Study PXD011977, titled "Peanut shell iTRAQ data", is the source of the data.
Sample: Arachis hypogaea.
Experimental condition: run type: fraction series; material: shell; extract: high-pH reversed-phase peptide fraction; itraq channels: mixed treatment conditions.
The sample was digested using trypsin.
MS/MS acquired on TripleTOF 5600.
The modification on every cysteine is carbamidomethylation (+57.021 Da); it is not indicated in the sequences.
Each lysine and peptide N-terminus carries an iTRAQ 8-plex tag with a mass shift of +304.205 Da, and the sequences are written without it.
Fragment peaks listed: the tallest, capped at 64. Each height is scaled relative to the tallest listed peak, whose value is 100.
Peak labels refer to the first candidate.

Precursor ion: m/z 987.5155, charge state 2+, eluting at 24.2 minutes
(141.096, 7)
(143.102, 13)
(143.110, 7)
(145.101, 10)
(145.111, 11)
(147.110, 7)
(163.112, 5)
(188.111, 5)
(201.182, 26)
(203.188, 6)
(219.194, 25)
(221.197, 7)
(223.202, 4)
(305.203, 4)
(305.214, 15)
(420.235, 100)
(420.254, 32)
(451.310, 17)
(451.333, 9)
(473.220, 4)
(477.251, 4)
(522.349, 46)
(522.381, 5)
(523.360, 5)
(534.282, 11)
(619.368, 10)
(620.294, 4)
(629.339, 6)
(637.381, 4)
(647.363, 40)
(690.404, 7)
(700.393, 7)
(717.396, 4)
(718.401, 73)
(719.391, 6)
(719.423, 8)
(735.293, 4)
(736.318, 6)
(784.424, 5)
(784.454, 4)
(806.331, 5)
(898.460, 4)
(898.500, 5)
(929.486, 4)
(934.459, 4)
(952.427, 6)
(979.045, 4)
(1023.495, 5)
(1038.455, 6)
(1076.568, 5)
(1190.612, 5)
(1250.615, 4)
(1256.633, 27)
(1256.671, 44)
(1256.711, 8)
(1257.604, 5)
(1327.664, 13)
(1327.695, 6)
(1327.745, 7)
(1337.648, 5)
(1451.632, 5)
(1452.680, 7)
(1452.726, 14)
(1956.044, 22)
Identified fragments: [(451.310, "y1"), (522.349, "y2"), (637.381, "y3"), (784.454, "y4"), (898.500, "y5"), (1256.671, "y9"), (1327.695, "y10"), (420.235, "b1"), (477.251, "b2"), (534.282, "b3"), (647.363, "b4"), (718.401, "b5"), (929.486, "b8"), (1076.568, "b9"), (1190.612, "b10"), (1337.648, "b11"), (1452.726, "b12"), (619.368, "y3-H2O"), (629.339, "b4-H2O"), (700.393, "b5-H2O"), (690.404, "a5"), (979.045, "parent-NH3(2+)"), (473.220, "internal-PGGFN"), (305.214, "cleaved tag"), (523.360, "y2 M+1")]
Peptide call: N(deam)GGIAPGGFNFDAK
Reliability: 0.99
PTMs: deamidation on N1 | Elemental formula: C75[13C]14H136N22[15N]2O26 | Error: -15.4 ppm | Matched intensity: 56% | Bonds covered: 11 of 13 | Order not shown by the fragments: P6-G8